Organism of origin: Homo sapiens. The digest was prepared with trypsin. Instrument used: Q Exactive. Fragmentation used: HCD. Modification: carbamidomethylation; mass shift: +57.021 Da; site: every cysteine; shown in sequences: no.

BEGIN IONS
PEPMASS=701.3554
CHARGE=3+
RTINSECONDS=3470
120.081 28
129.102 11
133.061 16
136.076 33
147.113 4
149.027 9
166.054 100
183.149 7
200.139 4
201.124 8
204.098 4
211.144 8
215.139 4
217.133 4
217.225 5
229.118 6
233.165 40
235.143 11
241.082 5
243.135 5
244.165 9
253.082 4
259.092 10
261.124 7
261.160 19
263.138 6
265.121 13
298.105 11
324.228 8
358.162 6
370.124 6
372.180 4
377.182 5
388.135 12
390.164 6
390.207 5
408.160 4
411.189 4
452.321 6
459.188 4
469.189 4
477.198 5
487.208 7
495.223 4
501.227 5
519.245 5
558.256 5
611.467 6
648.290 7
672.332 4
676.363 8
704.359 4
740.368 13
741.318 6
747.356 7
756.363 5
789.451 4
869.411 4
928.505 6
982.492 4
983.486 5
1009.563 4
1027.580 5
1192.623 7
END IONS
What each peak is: 120.081 (immonium F), 136.076 (immonium Y), 166.054 (y1), 183.149 (int. PL-28), 201.124 (y2-64), 211.144 (int. PL), 215.139 (int. LE-28), 229.118 (int. EV), 233.165 (a2), 235.143 (int. VY-28), 241.082 (int. EE-18), 243.135 (int. LE), 259.092 (int. EE), 261.124 (int. YP), 261.160 (b2), 263.138 (int. VY), 265.121 (y2), 324.228 (int. PLL), 358.162 (int. EEV), 370.124 (int. EEE-18), 372.180 (int. LEE), 388.135 (int. EEE), 390.164 (int. PYE), 390.207 (b3), 452.321 (int. PLLK), 477.198 (int. PYES), 487.208 (int. EEEV), 519.245 (b4), 648.290 (b5), 741.318 (y6), 747.356 (b6), 869.411 (y7), 982.492 (y8), 1192.623 (y10)
Top candidate: FLEEEVYPLLKPYESVM[+15.9949]
ID confidence: confident, 99%
Calculated mass: 2101.0329 Da
Precursor error: +5.4 ppm
Bond coverage: 11 of 16
Protein: Adenylosuccinate lyase (ADSL, P30566)
Residues: 460-476
Organism: Homo sapiens
Precursor neutral mass: 2101.044 Da
Cleavage: one end was not made by the enzyme